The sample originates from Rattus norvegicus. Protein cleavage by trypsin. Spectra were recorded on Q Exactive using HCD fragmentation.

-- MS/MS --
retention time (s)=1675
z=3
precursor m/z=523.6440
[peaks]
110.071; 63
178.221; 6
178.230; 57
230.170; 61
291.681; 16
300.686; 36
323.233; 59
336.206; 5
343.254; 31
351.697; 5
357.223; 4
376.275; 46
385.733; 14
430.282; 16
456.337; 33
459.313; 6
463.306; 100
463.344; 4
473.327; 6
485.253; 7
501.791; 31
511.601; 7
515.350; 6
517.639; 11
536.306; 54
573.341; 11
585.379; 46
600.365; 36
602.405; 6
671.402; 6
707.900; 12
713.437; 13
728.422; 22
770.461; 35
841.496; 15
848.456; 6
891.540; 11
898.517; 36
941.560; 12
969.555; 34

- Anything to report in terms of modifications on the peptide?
  Yes. Modification list: a TMT 6/10/11-plex tag on the N-terminus and a TMT 6/10/11-plex tag on K11.

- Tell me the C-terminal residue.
  K (lysine).

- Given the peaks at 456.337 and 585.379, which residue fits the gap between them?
  Gap of 129.042 observed, consistent with residue mass 129.043 for glutamate (E).

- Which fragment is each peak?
  110.071 → imm H
230.170 → whole tag
291.681 → y3-H2O++
300.686 → y3++
336.206 → y4++
343.254 → b1
376.275 → y1
456.337 → b2
463.306 → y2
517.639 → prec-H2O+++
585.379 → b3
600.365 → y3
671.402 → y4
713.437 → b4
728.422 → y5
770.461 → b5
841.496 → b6
898.517 → b7
941.560 → a8
969.555 → b8

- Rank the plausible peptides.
  [+229.1629]-LLEQGAGAHSK[+229.1629] 0.99

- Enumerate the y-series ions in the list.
  y1, y2, y3, y4 and y5.

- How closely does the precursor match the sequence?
  Calculated m/z 523.6435 implies an error of +0.9 ppm.

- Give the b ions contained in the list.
  b1, b2, b3, b4, b5, b6, b7 and b8.

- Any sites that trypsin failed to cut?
  Zero missed sites.